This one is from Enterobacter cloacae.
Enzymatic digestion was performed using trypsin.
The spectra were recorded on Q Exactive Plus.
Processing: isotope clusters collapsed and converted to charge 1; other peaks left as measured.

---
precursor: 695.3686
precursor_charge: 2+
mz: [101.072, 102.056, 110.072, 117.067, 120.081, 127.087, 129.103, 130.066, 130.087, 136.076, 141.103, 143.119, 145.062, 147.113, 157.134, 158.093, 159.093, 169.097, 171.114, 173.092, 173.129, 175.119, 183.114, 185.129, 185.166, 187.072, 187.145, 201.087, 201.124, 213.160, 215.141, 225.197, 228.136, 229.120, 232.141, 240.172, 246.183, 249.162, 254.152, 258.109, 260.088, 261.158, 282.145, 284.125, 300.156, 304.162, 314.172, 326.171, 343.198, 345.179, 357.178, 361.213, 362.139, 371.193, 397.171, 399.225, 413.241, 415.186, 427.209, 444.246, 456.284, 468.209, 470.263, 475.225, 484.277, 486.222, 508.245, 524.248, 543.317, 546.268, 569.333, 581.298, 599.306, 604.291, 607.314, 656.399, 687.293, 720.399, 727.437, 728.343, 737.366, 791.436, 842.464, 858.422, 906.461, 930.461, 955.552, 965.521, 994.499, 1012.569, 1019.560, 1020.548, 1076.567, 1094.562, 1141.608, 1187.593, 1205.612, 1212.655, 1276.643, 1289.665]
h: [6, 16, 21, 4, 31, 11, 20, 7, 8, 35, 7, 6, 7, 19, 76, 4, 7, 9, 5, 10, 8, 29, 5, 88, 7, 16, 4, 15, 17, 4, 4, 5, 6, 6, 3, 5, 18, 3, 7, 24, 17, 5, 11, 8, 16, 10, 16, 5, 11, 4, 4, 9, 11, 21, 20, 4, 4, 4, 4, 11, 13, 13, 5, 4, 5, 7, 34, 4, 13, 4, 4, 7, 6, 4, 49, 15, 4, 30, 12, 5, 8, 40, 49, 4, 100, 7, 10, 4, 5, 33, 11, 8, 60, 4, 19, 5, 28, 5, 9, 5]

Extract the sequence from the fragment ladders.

From precursor m/z 695.3686 and charge 2+, the neutral mass comes to 1388.723 Da.

y series, C-terminal residue first, counted from water plus a proton (19.018):
y1 147.113: +128.095 = K
y2 246.183: +99.070 = V
y3 361.213: +115.030 = D
y4 508.245: +147.032 = M(+15.99)
y5 607.314: +99.069 = V
y6 720.399: +113.085 = L/I
y7 791.436: +71.037 = A
y8 906.461: +115.025 = D
y10 1076.567: +170.106 = tentatively A + V, or G + L/I, order unknown
y11 1205.612: +129.045 = E
y12 1276.643: +71.031 = A
Last y ion to whole peptide (MH+): 113.09 = L/I

Here is the b series, read from the N-terminus and starting from a proton (1.007):
b2 185.129: +184.122 = tentatively A + L/I, order unknown
b3 314.172: +129.043 = E
b4 371.193: +57.021 = G
b5 484.277: +113.084 = L/I
b6 599.306: +115.029 = D

Match: LAEGLDALVM(ox)DVK, calculated mass 1388.722 Da. These steps cannot tell L from I.

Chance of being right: 99%
Interpreted peaks: y8 906.461, b2 185.129, a2 157.134, y10 1076.567, y8-CH4SO 842.464, y5 607.314, y7 791.436, y4 508.245, y10-CH4SO 1012.569, y6 720.399, y11 1205.612, internal AEG 258.109, b4 371.193, y1-H2O 129.103, y11-CH4SO 1141.608, y1 147.113, y2 246.183, internal LD-CO 201.124, immonium E 102.056, internal EGL 300.156, b3 314.172, internal EG 187.072, internal AE 201.087, y6-CH4SO 656.399, y5-CH4SO 543.317, a5 456.284, y7-CH4SO 727.437, internal VM(ox)D 362.139, internal EGL-H2O 282.145, y3-H2O 343.198, y4-CH4SO 444.246, internal AE-CO 173.092, y9-CH4SO 955.552, y3 361.213, y12 1276.643, y1-NH3 130.087, b6-H2O 581.298, internal LV-CO 185.166, internal GL-CO 143.119, b6 599.306, internal LD 229.120, internal GL 171.114, y11-H2O 1187.593, b5 484.277, y12-CH4SO 1212.655, internal EGLD 415.186, internal LVM(ox)D 475.225, internal DALV 399.225, internal LV 213.160, internal GLDA 357.178, internal LDAL 413.241